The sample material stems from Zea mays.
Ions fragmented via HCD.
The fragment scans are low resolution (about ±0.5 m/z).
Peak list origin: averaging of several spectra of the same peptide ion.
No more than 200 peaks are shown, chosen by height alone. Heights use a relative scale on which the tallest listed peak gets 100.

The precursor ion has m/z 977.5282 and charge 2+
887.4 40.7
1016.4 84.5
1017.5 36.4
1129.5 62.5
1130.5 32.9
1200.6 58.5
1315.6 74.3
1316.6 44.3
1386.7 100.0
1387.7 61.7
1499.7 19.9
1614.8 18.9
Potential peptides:
1. ILLDIADALEQNEDLIR | 99%
Mods: none; Molecular formula: C85H144N22O30; Share of listed intensity explained: 100%
Fragment matches:
887.4 → y7
1016.4 → y8
1017.5 → y8 13C
1129.5 → y9
1130.5 → y9 13C
1200.6 → y10
1315.6 → y11
1316.6 → y11 13C
1386.7 → y12
1387.7 → y12 13C
1499.7 → y13
1614.8 → y14